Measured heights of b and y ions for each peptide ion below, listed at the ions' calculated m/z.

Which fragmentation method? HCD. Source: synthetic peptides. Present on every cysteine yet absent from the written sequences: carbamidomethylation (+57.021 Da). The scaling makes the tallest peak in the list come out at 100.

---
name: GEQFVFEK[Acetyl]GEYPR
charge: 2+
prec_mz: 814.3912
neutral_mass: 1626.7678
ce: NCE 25
peak_list:
  175.119: 2  # y1
  187.071: 9  # b2
  272.172: 25  # y2
  315.130: 29  # b3
  435.235: 18  # y3
  462.198: 24  # b4
  534.261: 4  # y8 2+
  561.267: 21  # b5
  564.278: 4  # y4
  583.796: 1  # y9 2+
  621.299: 32  # y5
  657.330: 2  # y10 2+
  708.335: 7  # b6
  721.359: 7  # y11 2+
  791.405: 21  # y6
  837.378: 5  # b7
  920.447: 29  # y7
  1007.483: 7  # b8
  1064.505: 1  # b9
  1067.516: 100  # y8
  1166.584: 34  # y9
  1193.547: 5  # b10
  1313.652: 21  # y10
  1356.611: 4  # b11
  1441.711: 1  # y11

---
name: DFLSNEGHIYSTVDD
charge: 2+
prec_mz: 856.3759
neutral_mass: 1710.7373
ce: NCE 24
peak_list:
  134.045: 7  # y1
  249.072: 100  # y2
  263.103: 76  # b2
  348.140: 35  # y3
  376.187: 32  # b3
  449.188: 14  # y4
  463.219: 13  # b4
  507.238: 4  # b9 2+
  536.220: 24  # y5
  577.262: 3  # b5
  588.770: 24  # b10 2+
  632.286: 6  # b11 2+
  682.810: 12  # b12 2+
  699.283: 6  # y6
  706.304: 11  # b6
  725.328: 8  # y13 2+
  732.344: 6  # b13 2+
  763.326: 2  # b7
  789.857: 11  # b14 2+
  900.385: 11  # b8
  1006.448: 13  # y9
  1013.469: 31  # b9
  1135.490: 5  # y10
  1176.532: 58  # b10
  1249.533: 8  # y11
  1263.564: 19  # b11
  1336.565: 22  # y12
  1364.612: 22  # b12
  1449.649: 2  # y13
  1463.680: 9  # b13

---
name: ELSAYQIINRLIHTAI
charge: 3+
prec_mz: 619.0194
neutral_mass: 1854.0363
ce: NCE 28
peak_list:
  132.102: 9  # y1
  203.139: 4  # y2
  243.134: 15  # b2
  304.187: 6  # y3
  330.166: 4  # b3
  412.261: 2  # y7 2+
  441.246: 30  # y4
  469.283: 11  # y8 2+
  525.825: 25  # y9 2+
  554.330: 6  # y5
  582.367: 41  # y10 2+
  646.396: 74  # y11 2+
  667.414: 2  # y6
  727.928: 100  # y12 2+
  763.446: 35  # y13 2+
  806.962: 99  # y14 2+
  823.515: 2  # y7
  863.504: 3  # y15 2+
  937.558: 5  # y8
  1050.642: 7  # y9
  1163.726: 4  # y10

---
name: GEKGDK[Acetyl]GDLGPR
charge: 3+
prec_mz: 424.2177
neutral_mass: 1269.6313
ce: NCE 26
peak_list:
  136.589: 2  # y2 2+
  165.100: 1  # y3 2+
  175.119: 8  # y1
  187.071: 10  # b2
  221.642: 9  # y4 2+
  272.172: 20  # y2
  279.156: 1  # y5 2+
  315.166: 2  # b3
  329.193: 100  # y3
  357.674: 5  # b7 2+
  372.188: 3  # b4
  392.719: 4  # y7 2+
  415.188: 13  # b8 2+
  442.277: 66  # y4
  471.730: 1  # b9 2+
  487.215: 11  # b5
  542.791: 22  # y10 2+
  557.304: 27  # y5
  614.326: 39  # y6
  657.320: 9  # b6
  714.342: 8  # b7
  829.369: 37  # b8
  956.480: 2  # y9